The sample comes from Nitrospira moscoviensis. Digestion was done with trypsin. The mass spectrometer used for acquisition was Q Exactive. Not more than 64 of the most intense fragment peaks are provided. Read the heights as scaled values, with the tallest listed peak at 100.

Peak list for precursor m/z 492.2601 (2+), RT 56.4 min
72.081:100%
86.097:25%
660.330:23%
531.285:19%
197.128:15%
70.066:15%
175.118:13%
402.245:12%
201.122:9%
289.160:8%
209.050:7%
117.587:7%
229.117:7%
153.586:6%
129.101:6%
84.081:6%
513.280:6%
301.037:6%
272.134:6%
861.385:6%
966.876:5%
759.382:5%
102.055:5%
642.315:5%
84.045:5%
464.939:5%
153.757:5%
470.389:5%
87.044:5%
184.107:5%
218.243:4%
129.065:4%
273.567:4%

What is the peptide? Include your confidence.
[Gln->pyro-Glu]-QIVEELNR, 99%

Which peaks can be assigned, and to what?
72.08 [Imm-V], 84.05 [a1], 86.10 [Imm-L/I], 102.06 [Imm-E], 175.12 [y1], 197.13 [a2], 201.12 [VE-CO internal], 229.12 [VE internal], 272.13 [y2-NH3], 289.16 [y2], 402.25 [y3], 513.28 [y4-H2O], 531.29 [y4], 642.32 [y5-H2O], 660.33 [y5]

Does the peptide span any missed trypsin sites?
No.

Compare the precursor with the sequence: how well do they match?
Error in ppm: -2.8 (calculated m/z 492.2615).